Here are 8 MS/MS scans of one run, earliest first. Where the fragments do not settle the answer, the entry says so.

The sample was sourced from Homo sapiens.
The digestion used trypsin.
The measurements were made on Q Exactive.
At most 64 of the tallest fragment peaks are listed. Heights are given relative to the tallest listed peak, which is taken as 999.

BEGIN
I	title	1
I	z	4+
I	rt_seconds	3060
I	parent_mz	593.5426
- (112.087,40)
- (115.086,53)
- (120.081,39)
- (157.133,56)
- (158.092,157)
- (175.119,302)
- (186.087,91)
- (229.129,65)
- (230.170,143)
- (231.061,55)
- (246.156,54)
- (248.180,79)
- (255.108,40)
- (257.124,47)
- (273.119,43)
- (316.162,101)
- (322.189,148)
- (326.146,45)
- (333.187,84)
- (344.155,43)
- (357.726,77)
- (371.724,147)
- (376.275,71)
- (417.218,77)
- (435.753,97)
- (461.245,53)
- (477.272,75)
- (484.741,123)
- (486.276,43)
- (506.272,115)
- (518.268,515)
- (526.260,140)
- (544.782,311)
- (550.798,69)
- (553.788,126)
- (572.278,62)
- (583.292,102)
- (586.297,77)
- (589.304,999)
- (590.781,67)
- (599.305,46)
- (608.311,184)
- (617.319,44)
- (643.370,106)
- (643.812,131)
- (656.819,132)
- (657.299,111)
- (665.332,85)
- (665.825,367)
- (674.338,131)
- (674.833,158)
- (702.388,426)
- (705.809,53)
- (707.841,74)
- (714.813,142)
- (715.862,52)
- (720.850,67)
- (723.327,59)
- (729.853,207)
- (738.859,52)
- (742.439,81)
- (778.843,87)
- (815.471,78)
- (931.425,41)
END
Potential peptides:
#1 (tmt)-S(ph)RTSVQTEDDQLIAGQSAR (weak)
#2 (tmt)-SRTS(ph)VQTEDDQLIAGQSAR (very weak)
#3 (tmt)-SRT(ph)SVQTEDDQLIAGQSAR (very weak)
The fragments leave the site open.
Observed mass: 2370.141 Da
Ions assigned (top candidate): immonium R-NH3 (112.087), y1-NH3 (158.092), y1 (175.119), int GQ (186.087), y2-NH3 (229.129), intact tag (230.170), int DD (231.061), y2 (246.156), int GQS-H2O (255.108), int AGQ (257.124), int GQS (273.119), y3-NH3 (316.162), b4-H3PO4 2+ (322.189), y3 (333.187), int AGQS (344.155), b5-H3PO4 2+ (371.724), b6-H3PO4 2+ (435.753), y4 (461.245), b6 2+ (484.741), b7-H3PO4 2+ (486.276), y5 (518.268), b7-H2O 2+ (526.260), b8-H3PO4 2+ (550.798), y6-NH3 (572.278), y6 (589.304), b8-H2O 2+ (590.781), b9-H3PO4 2+ (608.311), b4-H3PO4 (643.370), b9 2+ (657.299), b10-H3PO4 2+ (665.825), y7 (702.388), b10-H2O 2+ (705.809), b10 2+ (714.813), b11-H3PO4 2+ (729.853), b5-H3PO4 (742.439), b11 2+ (778.843), y8 (815.471)

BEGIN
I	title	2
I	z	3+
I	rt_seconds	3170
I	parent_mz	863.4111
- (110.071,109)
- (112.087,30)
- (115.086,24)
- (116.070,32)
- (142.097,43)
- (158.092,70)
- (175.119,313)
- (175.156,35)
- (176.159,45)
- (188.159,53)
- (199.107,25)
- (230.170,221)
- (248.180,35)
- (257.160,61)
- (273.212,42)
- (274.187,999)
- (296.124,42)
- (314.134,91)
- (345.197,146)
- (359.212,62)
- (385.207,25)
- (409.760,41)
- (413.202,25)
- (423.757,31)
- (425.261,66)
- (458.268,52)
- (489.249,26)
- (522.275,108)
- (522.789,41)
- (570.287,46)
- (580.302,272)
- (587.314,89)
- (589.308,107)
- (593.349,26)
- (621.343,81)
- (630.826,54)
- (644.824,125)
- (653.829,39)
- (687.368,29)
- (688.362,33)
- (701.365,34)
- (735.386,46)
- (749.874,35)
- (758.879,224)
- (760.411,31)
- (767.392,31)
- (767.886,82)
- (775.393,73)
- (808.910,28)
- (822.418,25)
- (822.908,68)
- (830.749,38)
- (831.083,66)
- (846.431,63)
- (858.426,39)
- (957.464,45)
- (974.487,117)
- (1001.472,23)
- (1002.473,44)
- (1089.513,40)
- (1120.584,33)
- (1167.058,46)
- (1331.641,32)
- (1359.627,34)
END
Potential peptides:
#1 (tmt)-DGSK(tmt)S(ph)EDELDQASTPTDVR (very strong)
Source protein: G1/S-specific cyclin-D2 (CCND2, P30279)
Observed mass: 2587.211 Da
Stretches of unproven order: G2-S3, S5-D7, E8-L9, P15-D17
Ions assigned: immonium R-NH3 (112.087), y1-NH3 (158.092), y1 (175.119), int TP (199.107), intact tag (230.170), y2-NH3 (257.160), y2 (274.187), int PTD-H2O (296.124), int PTD (314.134), b1 (345.197), int PTDV (413.202), b4 2+ (423.757), b5-H3PO4 2+ (458.268), b3 (489.249), b6-H3PO4 2+ (522.789), y5-NH3 (570.287), b7-H3PO4 2+ (580.302), y5 (587.314), b8-H3PO4 2+ (644.824), y6 (688.362), b9-H3PO4 2+ (701.365), b10-H3PO4 2+ (758.879), y7 (775.393), b11-H3PO4 2+ (822.908), p-H3PO4 3+ (830.749), p-H3PO4 3+ isotope (831.083), y8 (846.431), b12-H3PO4 2+ (858.426), y9-NH3 (957.464), y9 (974.487), y10 (1089.513), y12 (1331.641)

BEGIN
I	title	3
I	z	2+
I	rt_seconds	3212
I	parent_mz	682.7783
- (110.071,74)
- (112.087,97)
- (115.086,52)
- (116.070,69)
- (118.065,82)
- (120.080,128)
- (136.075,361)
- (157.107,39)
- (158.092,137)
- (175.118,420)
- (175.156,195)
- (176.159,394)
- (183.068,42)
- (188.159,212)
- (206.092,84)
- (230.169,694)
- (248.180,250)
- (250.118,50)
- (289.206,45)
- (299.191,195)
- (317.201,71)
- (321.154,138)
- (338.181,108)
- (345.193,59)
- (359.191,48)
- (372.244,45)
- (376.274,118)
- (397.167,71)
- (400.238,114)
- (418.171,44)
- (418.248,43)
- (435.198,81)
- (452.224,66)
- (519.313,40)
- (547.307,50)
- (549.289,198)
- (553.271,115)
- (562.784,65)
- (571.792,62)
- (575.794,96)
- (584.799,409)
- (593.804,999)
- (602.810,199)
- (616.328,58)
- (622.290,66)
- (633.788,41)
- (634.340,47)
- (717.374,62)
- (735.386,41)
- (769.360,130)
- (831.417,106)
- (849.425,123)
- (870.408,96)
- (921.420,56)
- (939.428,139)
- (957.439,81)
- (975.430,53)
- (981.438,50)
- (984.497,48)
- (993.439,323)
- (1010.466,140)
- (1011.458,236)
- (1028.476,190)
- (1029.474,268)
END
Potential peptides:
#1 (tmt)-S(ph)TFS(ph)TNYR (weak)
#2 (tmt)-S(ph)TFST(ph)NYR (very weak)
The fragments leave the site open.
Source protein: Keratin, type I cytoskeletal 18 (KRT18, P05783)
Observed mass: 1363.542 Da
Ions assigned (top candidate): immonium R-NH3 (112.087), immonium F (120.080), immonium Y (136.075), y1-H2O (157.107), y1-NH3 (158.092), y1 (175.118), intact tag (230.169), y2-NH3 (321.154), y2 (338.181), b1 (397.167), b2-H3PO4 (400.238), y3-NH3 (435.198), y3 (452.224), b3-H3PO4 (547.307), y4 (553.271), y5-H3PO4 (622.290), p-H3PO4 2+ (633.788), y6-H3PO4 (769.360), y7-H3PO4 (870.408)

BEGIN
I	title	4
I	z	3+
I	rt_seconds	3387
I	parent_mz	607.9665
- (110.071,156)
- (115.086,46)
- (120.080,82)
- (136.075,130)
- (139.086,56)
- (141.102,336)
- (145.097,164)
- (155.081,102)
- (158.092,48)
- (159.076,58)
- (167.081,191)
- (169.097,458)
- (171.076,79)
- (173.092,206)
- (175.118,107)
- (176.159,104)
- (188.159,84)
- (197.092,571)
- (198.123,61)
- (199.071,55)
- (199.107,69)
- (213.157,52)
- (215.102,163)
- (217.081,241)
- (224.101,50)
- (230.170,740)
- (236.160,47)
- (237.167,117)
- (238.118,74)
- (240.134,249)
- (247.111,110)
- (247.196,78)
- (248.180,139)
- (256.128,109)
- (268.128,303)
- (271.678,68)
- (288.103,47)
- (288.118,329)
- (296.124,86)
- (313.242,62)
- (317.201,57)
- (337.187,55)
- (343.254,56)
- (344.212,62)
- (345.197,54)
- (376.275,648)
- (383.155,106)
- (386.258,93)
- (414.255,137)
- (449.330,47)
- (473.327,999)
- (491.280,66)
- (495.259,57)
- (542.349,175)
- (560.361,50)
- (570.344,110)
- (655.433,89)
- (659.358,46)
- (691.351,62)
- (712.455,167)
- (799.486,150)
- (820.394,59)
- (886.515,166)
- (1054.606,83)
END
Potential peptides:
#1 (ac)-ATADTPAPASSGLS(ph)PK(tmt) (very strong)
Source protein: Zinc finger C3H1 domain-containing protein (ZFC3H1, O60293)
Observed mass: 1820.878 Da
Stretches of unproven order: A1-T2, A3-S14
Ions assigned: b2-H2O (197.092), b2 (215.102), intact tag (230.170), y2 2+ (237.167), int PAS-H2O (238.118), int APA (240.134), int PAS (256.128), b3-H2O (268.128), y3-H3PO4 2+ (271.678), int TAD (288.118), int PAPA (337.187), y1 (376.275), b4-H2O (383.155), y2 (473.327), y3-H3PO4 (542.349), y4-H3PO4 (655.433), y5-H3PO4 (712.455), y6-H3PO4 (799.486), b9-H2O (820.394), y7-H3PO4 (886.515), y9-H3PO4 (1054.606)

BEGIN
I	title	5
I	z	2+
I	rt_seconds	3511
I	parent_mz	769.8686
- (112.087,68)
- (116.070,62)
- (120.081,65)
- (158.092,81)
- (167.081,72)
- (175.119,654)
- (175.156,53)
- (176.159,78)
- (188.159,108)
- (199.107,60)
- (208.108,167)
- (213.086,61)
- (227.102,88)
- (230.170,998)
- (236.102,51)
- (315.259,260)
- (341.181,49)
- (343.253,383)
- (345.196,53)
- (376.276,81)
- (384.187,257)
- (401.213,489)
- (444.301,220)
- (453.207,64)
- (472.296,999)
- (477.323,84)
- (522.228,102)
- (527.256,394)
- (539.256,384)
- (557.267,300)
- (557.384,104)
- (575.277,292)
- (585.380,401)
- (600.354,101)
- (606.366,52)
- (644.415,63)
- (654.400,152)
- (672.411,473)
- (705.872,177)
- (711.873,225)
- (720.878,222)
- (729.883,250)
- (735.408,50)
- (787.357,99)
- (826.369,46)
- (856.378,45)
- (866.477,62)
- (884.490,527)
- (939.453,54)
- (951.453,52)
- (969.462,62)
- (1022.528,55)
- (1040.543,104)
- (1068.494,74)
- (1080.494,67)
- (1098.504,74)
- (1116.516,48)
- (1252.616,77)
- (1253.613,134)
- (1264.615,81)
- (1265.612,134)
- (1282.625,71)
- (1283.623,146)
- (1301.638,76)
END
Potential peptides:
#1 (tmt)-LEISPDSS(ph)PER (strong)
#2 (tmt)-LEIS(ph)PDSSPER (very weak)
The fragments leave the site open.
Source protein: Plakophilin-2 (PKP2, Q99959)
Observed mass: 1537.723 Da
Stretches of unproven order: P5-D6, S7-S8, P9-E10
Ions assigned (top candidate): immonium R-NH3 (112.087), y1-NH3 (158.092), y1 (175.119), int PE-CO (199.107), int PD (213.086), int PE (227.102), intact tag (230.170), a1 (315.259), b1 (343.253), y3-NH3 (384.187), y3 (401.213), a2 (444.301), b2 (472.296), y5-H3PO4 (557.267), a3 (557.384), b3 (585.380), a4 (644.415), b4-H2O (654.400), b4 (672.411), p-H3PO4 2+ (720.878), y8-H3PO4 (856.378), b6-H2O (866.477), b6 (884.490), y9-H3PO4 (969.462), b8-H3PO4 (1040.543), y10-H3PO4 (1098.504)

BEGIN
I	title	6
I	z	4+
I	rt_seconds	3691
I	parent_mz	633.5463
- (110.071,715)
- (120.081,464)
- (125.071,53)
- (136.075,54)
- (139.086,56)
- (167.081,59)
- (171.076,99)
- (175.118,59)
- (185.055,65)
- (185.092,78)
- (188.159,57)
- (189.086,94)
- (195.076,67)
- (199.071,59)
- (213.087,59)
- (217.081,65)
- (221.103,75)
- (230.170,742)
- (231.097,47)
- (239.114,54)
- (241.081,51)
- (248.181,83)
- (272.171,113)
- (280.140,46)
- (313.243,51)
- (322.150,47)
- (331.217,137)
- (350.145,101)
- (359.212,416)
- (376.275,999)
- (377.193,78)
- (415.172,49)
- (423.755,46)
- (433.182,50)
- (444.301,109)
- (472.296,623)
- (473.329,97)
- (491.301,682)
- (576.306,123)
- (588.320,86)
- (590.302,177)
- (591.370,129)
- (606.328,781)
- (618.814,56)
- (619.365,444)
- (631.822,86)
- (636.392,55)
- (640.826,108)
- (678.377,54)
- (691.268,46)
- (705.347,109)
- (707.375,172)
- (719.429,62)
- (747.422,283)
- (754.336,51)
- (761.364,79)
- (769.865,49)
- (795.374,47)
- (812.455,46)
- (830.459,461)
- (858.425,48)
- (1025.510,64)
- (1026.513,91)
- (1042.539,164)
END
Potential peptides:
#1 (tmt)-ELFQT(ph)PDHTEESTTDDK(tmt) (very strong)
Source protein: Proliferation marker protein Ki-67 (MKI67, P46013)
Observed mass: 2530.156 Da
Stretches of unproven order: T5-E10, E11-T13
Ions assigned: immonium H (110.071), immonium F (120.081), int ST-H2O (171.076), int PD-CO (185.092), int ST (189.086), int ES-H2O (199.071), int PD (213.087), int ES (217.081), int HT-H2O (221.103), intact tag (230.170), int TE (231.097), int HT (239.114), a1 (331.217), int PDH (350.145), b1 (359.212), y1 (376.275), a2 (444.301), b2 (472.296), y2 (491.301), y3-H2O (588.320), b8-H3PO4 2+ (590.302), a3 (591.370), y3 (606.328), b3 (619.365), b9-H3PO4 2+ (640.826), b10-H3PO4 2+ (705.347), y4 (707.375), a4 (719.429), b4 (747.422), b10 2+ (754.336), b11-H3PO4 2+ (769.865), b5-H3PO4 (830.459), b7-H3PO4 (1042.539)

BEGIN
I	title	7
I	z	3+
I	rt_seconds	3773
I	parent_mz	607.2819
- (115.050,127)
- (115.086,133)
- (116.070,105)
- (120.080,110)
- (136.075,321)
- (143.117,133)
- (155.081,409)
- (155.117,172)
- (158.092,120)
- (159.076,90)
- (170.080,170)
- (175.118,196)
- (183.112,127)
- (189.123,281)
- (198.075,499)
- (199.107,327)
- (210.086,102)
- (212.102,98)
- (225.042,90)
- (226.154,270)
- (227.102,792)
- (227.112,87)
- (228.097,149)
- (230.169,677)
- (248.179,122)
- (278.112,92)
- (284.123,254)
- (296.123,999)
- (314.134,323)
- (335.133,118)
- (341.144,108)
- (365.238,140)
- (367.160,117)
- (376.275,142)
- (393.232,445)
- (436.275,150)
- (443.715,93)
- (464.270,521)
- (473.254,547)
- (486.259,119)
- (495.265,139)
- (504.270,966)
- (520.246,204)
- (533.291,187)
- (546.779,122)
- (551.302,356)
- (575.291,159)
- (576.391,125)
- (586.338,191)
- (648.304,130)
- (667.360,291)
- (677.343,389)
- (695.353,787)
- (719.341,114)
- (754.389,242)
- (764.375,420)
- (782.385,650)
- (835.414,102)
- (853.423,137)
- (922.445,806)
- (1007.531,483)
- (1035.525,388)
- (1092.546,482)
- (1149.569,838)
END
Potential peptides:
#1 (tmt)-YASGSSAS(ph)LGGPESAVA (very strong)
Source protein: Plectin (PLEC, Q15149)
Observed mass: 1818.824 Da
Stretches of unproven order: G4-S5, S8-A15, V16-A17
Ions assigned: immonium Y (136.075), y2 (189.123), int GGP (212.102), intact tag (230.169), int GPE (284.123), int PES-H2O (296.123), int PES (314.134), int GGPE (341.144), a1 (365.238), b1 (393.232), a2 (436.275), b2 (464.270), b3-H2O (533.291), b3 (551.302), a5 (667.360), b5-H2O (677.343), b5 (695.353), a6 (754.389), b6-H2O (764.375), b6 (782.385), b7-H2O (835.414), b7 (853.423), b8-H3PO4 (922.445), b9-H3PO4 (1035.525), b10-H3PO4 (1092.546), b11-H3PO4 (1149.569)

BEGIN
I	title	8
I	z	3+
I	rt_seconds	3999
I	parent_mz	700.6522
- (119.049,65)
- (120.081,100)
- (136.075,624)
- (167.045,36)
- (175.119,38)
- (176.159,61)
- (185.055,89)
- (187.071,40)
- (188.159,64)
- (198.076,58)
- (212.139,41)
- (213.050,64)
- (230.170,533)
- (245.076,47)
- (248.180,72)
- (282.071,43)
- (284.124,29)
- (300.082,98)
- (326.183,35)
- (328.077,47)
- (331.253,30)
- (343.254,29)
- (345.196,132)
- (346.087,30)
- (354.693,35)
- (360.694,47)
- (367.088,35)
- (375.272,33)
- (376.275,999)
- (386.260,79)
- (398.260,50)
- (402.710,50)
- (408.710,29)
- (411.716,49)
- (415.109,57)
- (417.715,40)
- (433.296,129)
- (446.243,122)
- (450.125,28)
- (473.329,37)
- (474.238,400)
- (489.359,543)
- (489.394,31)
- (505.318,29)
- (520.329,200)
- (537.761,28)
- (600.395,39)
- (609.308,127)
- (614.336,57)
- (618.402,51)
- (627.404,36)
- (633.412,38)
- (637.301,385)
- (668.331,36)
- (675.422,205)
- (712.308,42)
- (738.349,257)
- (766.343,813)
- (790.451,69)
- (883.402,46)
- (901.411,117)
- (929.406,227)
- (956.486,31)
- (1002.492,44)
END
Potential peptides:
#1 (tmt)-DEYEYVS(ph)DDGELK(tmt) (very strong)
Source protein: Lysine-specific demethylase PHF2 (PHF2, O75151)
Observed mass: 2098.935 Da
Stretches of unproven order: V6-D8
Ions assigned: immonium Y (136.075), int GE (187.071), intact tag (230.170), b1 (345.196), y1 (376.275), a2 (446.243), b2 (474.238), y2 (489.359), y3-H2O (600.395), a3 (609.308), y3 (618.402), b3 (637.301), y4 (675.422), a4 (738.349), b4 (766.343), y5 (790.451), a5 (901.411), b5 (929.406)